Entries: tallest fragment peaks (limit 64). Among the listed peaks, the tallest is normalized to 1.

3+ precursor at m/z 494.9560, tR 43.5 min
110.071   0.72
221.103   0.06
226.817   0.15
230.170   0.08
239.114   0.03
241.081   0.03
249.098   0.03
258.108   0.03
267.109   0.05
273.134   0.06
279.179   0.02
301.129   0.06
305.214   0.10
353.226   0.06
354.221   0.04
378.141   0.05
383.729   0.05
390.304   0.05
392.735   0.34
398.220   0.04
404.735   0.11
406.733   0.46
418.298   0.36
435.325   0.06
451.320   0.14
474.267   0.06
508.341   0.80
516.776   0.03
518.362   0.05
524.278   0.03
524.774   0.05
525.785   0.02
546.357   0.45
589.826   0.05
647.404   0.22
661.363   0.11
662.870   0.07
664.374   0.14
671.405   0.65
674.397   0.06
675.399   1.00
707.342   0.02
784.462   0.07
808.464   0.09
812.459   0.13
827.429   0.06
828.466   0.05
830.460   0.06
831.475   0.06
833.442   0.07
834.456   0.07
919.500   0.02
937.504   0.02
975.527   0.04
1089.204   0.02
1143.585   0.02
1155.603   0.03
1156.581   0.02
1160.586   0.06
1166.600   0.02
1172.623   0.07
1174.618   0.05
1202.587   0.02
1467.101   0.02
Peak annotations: 451.320 [y1], 508.341 [y2], 671.405 [y3], 808.464 [y4], 404.735 [y4++], 937.504 [y5], 418.298 [b1], 546.357 [b2], 675.399 [b3], 812.459 [b4], 406.733 [b4++], 975.527 [b5], 516.776 [b6++], 919.500 [y5-H2O], 524.278 [y6-H2O++], 524.774 [y6-NH3++], 398.220 [b4-NH3++], 390.304 [a1], 518.362 [a2], 647.404 [a3], 784.462 [a4], 239.114 [internal EH-CO], 249.098 [internal EH-H2O], 258.108 [internal QE], 267.109 [internal EH], 273.134 [internal HY-CO], 301.129 [internal HY], 110.071 [immonium H], 305.214 [cleaved tag]
Proposed sequence: [TMTpro]-LQEHYGK[TMTpro]
Match confidence: almost certain
Error: -1.7 ppm | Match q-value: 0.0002 | Source protein: Putative lipoprotein (Bd0296, Q6MR05) | Protein positions: 1628-1634 | Organism: Bdellovibrio bacteriovorus | Precursor neutral mass: 1481.846 Da

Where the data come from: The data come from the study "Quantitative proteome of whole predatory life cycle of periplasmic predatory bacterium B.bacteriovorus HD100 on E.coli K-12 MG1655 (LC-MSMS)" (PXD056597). In terms of species, the sample is from Bdellovibrio bacteriovorus HD100. Recorded for this sample: strain: HD100 and K-12 MG1655; material: cell pellet; genotype: wild type; medium: Ca/HEPES buffer. Cleaved with trypsin. The peptides were measured on Orbitrap Fusion Lumos.